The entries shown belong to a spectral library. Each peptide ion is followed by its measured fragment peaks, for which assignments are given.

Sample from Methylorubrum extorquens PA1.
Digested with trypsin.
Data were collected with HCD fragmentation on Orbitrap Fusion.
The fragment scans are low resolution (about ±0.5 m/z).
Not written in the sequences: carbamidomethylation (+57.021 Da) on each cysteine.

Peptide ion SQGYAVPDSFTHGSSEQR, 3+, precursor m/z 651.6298
136.18  40 [immonium Y]; 175.21  49 [y1]; 181.13  101; 183.20  42; 187.14  36; 199.09  38 [b2-NH3]; 215.20  38; 216.18  195 [b2]; 220.94  58; 234.16  170;
235.12  37; 273.09  129 [b3]; 292.13  197; 303.17  64 [y2]; 320.14  45; 329.20  37; 362.95  44; 401.04  69; 406.17  43; 419.29  61 [b4-NH3];
443.18  38; 486.40  45; 544.18  50; 559.84  45; 568.65  125 [y10(2+) or b11-H2O(2+)]; 574.40  146; 583.50  39; 617.02  81; 618.33  37; 623.13  43;
626.61  37; 634.79  36; 642.97  34; 647.01  43; 663.16  36; 664.32  48; 665.44  105 [b13-H2O(2+) or y12-H2O(2+)]; 674.67  1000 [y12(2+) or b13(2+)]; 675.63  136; 676.61  68;
703.52  50 [b7]; 713.39  37; 723.82  58 [y13(2+)]; 724.48  81; 741.47  40; 742.20  59; 742.97  40; 759.58  62 [y14(2+)]; 760.72  40; 774.55  43;
777.30  78; 800.38  86 [y7]; 809.20  40; 811.50  42; 812.56  63; 814.39  40; 869.74  115 [y16(2+)]; 877.24  42; 901.45  45 [y8]; 902.60  44;
911.41  36; 1347.68  148 [y12 or b13]; 1348.77  92; 1349.99  37
Certainty: confident, 99%

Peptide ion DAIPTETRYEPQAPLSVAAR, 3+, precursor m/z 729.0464
141.06  22; 159.11  29; 171.05  30; 175.17  35 [y1]; 187.12  107 [b2]; 211.02  28; 226.09  19; 300.02  61; 338.21  21; 357.23  128 [y7(2+)];
404.15  19; 416.30  31 [y4]; 438.91  24; 440.08  69; 441.18  29; 487.31  28; 488.02  22; 503.38  41 [y5]; 505.60  81 [y10(2+)]; 529.98  19;
532.48  23; 539.30  43; 540.14  32; 551.96  80; 565.38  39; 587.58  130; 609.77  19; 617.51  27; 623.58  35; 625.39  41;
629.65  83 [y17(3+)]; 630.61  31; 636.25  26; 684.38  20; 705.68  21; 713.50  143 [y7]; 714.47  81 [y7+i]; 715.44  42; 720.29  54; 780.32  45;
784.57  61 [y8]; 785.69  36; 800.54  24; 839.27  34; 844.82  101 [y15(2+)]; 845.48  24; 869.56  19; 877.48  74; 878.56  51; 891.16  27;
895.43  149 [y16(2+) or y9-NH3]; 896.28  28; 900.50  20; 908.80  21; 915.55  37; 916.68  52; 934.68  57; 943.87  1000 [y17(2+)]; 944.71  271; 1000.79  48;
1071.14  20; 1173.76  28; 1174.58  48; 1373.60  21
Certainty: confident, 99%

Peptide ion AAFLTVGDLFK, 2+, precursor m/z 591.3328
115.13  111 [a2]; 120.18  1000 [immonium F]; 121.11  42; 129.11  108 [y1-H2O]; 130.18  78; 133.22  55; 143.08  126 [b2]; 147.16  113 [y1]; 157.11  42; 173.07  143;
175.16  49; 200.15  37; 201.25  79; 219.13  72; 226.17  47; 229.07  83; 233.11  341; 234.15  45; 245.09  155; 261.12  148;
272.09  72 [b3-H2O]; 277.05  39; 286.10  50; 290.08  442 [b3]; 294.23  111 [y2]; 339.26  38; 357.16  59; 362.38  92; 373.16  84; 375.17  76 [a4];
407.29  116 [y3]; 410.38  37; 415.38  58; 433.40  52; 437.76  72; 446.87  47 [y8(2+)]; 468.56  113; 486.32  71 [b5-H2O]; 511.30  153 [y9-H2O(2+)]; 522.37  44 [y4];
530.50  47; 531.39  177; 569.68  49; 579.33  379 [y5]; 580.23  91 [y5+i]; 589.14  54; 595.53  41; 615.43  79; 625.40  37; 668.07  149;
678.46  343 [y6]; 679.39  52 [y6+i]; 721.43  54; 724.66  111; 761.51  54 [y7-H2O]; 772.24  45; 779.44  850 [y7]; 780.55  234 [y7+i]; 781.56  47; 789.36  38;
874.75  79; 892.56  292 [y8]; 893.66  76 [y8+i]; 1039.62  100 [y9]
Certainty: confident, 99%

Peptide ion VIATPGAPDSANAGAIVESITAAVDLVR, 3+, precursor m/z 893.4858
173.13  123; 175.09  285 [y1]; 185.13  395 [a2]; 213.10  337 [b2]; 229.12  128; 274.30  191 [y2]; 284.11  365 [b3]; 298.12  130; 367.23  153 [b4-H2O]; 385.16  542 [b4];
387.28  331 [y3]; 497.34  118; 502.44  419 [y4]; 539.21  261 [b6]; 552.13  146; 574.05  116; 583.40  130 [y5-H2O or b13(2+)]; 592.54  185; 596.57  147; 601.41  139 [y5];
602.18  173; 603.27  178; 610.27  387 [b7]; 611.47  348; 612.44  476; 638.84  119; 647.41  553 [b15(2+)]; 672.38  904 [y6]; 673.47  298 [y6+i]; 675.93  133;
676.63  157; 684.38  159; 704.06  214 [b16(2+)]; 704.87  129; 714.49  135; 720.11  119 [y14-H2O(2+)]; 743.55  859 [y7]; 744.46  221 [y7+i]; 745.53  124; 754.11  158;
797.31  171; 815.98  147; 838.59  116; 844.57  1000 [y8]; 845.53  469 [y8+i]; 846.35  161; 859.97  162; 876.92  131; 885.00  232; 888.67  120;
909.55  338 [b10]; 910.55  131 [b10+i]; 957.68  197 [y9]; 1010.44  131; 1022.64  199; 1044.78  361 [y10]; 1045.57  158; 1095.68  116; 1148.38  231; 1173.79  281 [y11];
1215.96  131; 1272.80  137 [y12]; 1273.62  184; 1293.68  228 [b15]
Certainty: confident, 99%

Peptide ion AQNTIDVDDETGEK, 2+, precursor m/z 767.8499
127.16  88; 147.09  98 [y1]; 171.09  79; 183.10  371 [b2-NH3]; 188.20  82; 200.16  772 [b2]; 216.09  172; 243.27  159; 244.21  132; 261.11  108;
311.10  92; 314.12  130 [b3]; 316.12  171; 317.47  94; 329.26  86; 333.09  179 [y3]; 353.11  87; 354.17  116; 397.14  468 [y7(2+) or b4-H2O]; 398.05  237;
415.34  291 [b4]; 434.26  89 [y4]; 466.21  140; 483.36  157; 494.27  154; 496.35  92; 510.19  307 [b5-H2O]; 536.31  158; 545.32  92 [y5-H2O]; 563.35  78 [y5];
565.40  136; 620.18  145; 637.21  135; 638.06  97; 639.09  149; 643.38  81 [b6]; 659.33  157; 663.58  98; 670.04  80; 678.32  270 [y6];
699.70  124; 703.35  102; 723.39  101; 742.58  123; 744.62  79; 745.45  184; 746.51  179; 749.62  85; 750.44  319; 758.85  288 [p-H2O(2+)];
759.89  86; 793.31  335 [y7]; 863.48  105; 892.48  290 [y8]; 1007.48  1000 [y9]; 1008.44  490 [y9+i]; 1120.57  565 [y10]; 1121.67  217 [y10+i]; 1221.63  149 [y11]; 1222.73  97 [y11+i];
1317.77  203; 1318.63  162; 1335.59  233 [y12]; 1336.72  132 [y12+i]
Certainty: confident, 99%